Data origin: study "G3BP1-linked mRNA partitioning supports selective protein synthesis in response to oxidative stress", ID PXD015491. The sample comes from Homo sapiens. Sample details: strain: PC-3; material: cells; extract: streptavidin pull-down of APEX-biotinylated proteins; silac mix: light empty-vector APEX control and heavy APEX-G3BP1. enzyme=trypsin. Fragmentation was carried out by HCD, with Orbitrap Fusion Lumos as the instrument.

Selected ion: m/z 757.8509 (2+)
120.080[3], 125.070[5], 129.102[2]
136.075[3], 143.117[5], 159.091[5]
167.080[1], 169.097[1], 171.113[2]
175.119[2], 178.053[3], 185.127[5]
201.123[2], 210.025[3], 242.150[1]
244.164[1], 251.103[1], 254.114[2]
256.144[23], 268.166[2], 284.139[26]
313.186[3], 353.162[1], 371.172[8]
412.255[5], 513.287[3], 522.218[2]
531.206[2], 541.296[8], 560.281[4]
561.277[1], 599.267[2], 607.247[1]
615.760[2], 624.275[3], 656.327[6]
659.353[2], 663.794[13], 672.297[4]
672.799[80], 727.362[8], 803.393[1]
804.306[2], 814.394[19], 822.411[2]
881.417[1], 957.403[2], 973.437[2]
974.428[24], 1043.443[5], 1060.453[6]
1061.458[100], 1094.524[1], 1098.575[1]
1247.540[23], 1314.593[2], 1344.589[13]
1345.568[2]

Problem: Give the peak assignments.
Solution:
* 185.127 = y1 +R(+10.01)
* 313.186 = y2 +Q
* 412.255 = y3 +V
* 541.296 = y4 +E
* 656.327 = y5 +D
* 727.362 = y6 +A
* 814.394 = y7 +S
* 974.428 = y8 +C(+57.02)
* 1061.458 = y9 +S
* 1247.540 = y10 +W
* 624.275 = y10++
* 1344.589 = y11 +P
* 672.799 = y11++
* 171.113 = b2 +GL
* 268.166 = b3 +P
* 957.403 = y8-NH3
* 1043.443 = y9-H2O
* 615.760 = y10-NH3++
* 663.794 = y11-H2O++
* 143.117 = a2
* 256.144 = internal PW-CO
* 284.139 = internal PW
* 353.162 = internal PWS-H2O
* 371.172 = internal PWS
* 531.206 = internal PWSC(+57.02)
* 159.091 = Imm-W

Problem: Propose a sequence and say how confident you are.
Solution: GLPWSC(+57.02)SADEVQR(+10.01) (confidence 99%)

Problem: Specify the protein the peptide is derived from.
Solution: Heterogeneous nuclear ribonucleoprotein H (HNRNPH1, P31943), residues 17 to 29.

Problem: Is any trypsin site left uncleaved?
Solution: None.

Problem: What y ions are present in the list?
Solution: y1, y2, y3, y4, y5, y6, y7, y8, y9, y10 and y11.

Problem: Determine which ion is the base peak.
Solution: m/z 1061.458 is identified as y9, representing the last 9 residues (SCSADEVQR), charge 1+.